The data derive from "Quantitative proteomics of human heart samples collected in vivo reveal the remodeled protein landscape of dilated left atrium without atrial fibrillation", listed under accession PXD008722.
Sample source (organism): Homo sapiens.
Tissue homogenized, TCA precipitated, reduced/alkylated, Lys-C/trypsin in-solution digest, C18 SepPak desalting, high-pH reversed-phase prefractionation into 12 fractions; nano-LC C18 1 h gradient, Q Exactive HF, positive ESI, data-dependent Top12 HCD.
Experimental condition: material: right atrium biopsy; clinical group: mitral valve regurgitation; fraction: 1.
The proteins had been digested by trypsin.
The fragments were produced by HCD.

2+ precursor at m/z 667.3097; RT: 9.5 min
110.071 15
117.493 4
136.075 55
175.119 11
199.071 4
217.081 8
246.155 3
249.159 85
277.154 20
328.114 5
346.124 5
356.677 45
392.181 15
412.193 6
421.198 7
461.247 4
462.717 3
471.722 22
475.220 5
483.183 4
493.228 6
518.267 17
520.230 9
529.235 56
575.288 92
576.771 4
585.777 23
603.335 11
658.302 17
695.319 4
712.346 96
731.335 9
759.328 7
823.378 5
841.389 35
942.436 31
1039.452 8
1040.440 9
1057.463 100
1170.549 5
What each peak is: {"175.119": "y1 +R", "246.155": "y2 +A", "461.247": "y4 +SQ", "518.267": "y5 +G", "575.288": "y6 +G", "712.346": "y7 +H", "356.677": "y7²⁺", "841.389": "y8 +E", "421.198": "y8²⁺", "942.436": "y9 +T", "471.722": "y9²⁺", "1057.463": "y10 +D", "529.235": "y10²⁺", "1170.549": "y11 +I", "585.777": "y11²⁺", "277.154": "b2 +YI", "392.181": "b3 +D", "493.228": "b4 +T", "759.328": "b6 +EH", "695.319": "y7-NH3", "823.378": "y8-H2O", "412.193": "y8-H2O²⁺", "462.717": "y9-H2O²⁺", "1039.452": "y10-H2O", "1040.440": "y10-NH3", "520.230": "y10-H2O²⁺", "576.771": "y11-H2O²⁺", "475.220": "b4-H2O", "249.159": "a2", "731.335": "a6", "658.302": "prec-H2O²⁺", "199.071": "int(DT-H2O)", "217.081": "int(DT)", "328.114": "int(DTE-H2O)", "346.124": "int(DTE)", "483.183": "int(DTEH)", "110.071": "imm(H)", "136.075": "imm(Y)"}
What it could be:
- YIDTEHGGSQAR [secure]
Chemical formula: C55H84N18O21
Precursor error: -0.7 ppm
Matched intensity: 98%
Bond coverage: 10 of 11
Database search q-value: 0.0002
Neutral mass: 1332.605 Da
Residues whose order the peaks leave open: S9-Q10